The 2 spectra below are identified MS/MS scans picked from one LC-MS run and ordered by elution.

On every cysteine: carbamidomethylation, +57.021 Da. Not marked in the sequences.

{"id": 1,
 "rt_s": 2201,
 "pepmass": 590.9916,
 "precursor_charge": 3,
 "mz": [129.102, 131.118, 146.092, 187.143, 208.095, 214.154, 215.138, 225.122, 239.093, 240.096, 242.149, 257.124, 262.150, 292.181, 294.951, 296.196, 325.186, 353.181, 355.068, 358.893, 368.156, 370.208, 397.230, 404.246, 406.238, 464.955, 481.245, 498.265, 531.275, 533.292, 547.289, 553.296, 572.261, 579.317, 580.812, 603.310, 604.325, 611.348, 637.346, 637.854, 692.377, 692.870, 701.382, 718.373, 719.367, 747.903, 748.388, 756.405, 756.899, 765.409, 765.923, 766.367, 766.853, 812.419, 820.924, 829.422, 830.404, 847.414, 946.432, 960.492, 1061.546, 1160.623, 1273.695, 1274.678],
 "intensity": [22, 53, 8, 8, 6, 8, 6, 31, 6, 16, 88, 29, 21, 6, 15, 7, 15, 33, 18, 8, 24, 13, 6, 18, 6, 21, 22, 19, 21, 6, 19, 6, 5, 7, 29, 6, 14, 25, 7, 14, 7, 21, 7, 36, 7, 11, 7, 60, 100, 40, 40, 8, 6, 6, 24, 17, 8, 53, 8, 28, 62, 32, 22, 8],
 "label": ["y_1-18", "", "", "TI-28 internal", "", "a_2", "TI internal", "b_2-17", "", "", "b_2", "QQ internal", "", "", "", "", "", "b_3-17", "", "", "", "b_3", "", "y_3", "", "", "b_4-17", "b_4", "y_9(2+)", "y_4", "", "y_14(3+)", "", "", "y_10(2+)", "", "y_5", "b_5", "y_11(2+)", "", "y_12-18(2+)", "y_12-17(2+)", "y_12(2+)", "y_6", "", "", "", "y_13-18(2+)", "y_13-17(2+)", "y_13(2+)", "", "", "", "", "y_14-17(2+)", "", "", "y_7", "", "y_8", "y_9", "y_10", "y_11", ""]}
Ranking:
* LQQQIVTIENAEKEK	almost certain, 99%
Mods: none; Formula: C76H131N21O27; Protein: Centrosomal protein of 83 kDa (CEP83, Q9Y592); Protein positions: 451-465

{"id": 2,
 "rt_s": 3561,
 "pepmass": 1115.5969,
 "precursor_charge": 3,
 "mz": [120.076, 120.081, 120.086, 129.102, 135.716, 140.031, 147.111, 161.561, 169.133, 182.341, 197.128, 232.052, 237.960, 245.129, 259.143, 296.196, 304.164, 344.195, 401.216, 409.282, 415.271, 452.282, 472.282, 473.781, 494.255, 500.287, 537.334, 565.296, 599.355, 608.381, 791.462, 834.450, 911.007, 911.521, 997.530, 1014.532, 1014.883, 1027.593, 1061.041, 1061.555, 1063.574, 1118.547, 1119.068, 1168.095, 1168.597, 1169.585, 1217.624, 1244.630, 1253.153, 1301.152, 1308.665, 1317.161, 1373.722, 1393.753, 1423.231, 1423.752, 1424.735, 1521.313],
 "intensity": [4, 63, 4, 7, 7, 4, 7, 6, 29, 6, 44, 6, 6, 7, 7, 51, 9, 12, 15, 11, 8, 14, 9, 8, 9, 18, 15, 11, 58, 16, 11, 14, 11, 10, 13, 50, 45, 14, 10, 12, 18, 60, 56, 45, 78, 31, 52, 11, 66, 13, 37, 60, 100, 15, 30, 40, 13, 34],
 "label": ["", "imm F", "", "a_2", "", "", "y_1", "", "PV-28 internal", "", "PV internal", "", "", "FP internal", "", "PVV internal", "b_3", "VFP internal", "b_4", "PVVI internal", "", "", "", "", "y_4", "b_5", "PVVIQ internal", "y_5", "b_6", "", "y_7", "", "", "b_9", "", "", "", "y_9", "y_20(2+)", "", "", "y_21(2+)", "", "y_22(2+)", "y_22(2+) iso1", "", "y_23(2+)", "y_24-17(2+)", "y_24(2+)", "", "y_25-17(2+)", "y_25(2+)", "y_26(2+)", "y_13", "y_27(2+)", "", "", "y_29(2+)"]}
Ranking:
* GVFPVVIQAVVDEGDVVEVTGHAHVLLAAFEK	almost certain, 99%
Mods: none; Formula: C154H242N38O45; Protein: E3 ubiquitin-protein ligase MGRN1 (MGRN1, O60291); Protein positions: 195-226

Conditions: Species of origin: Homo sapiens. The peptides result from digestion with trypsin. Which fragmentation method? HCD.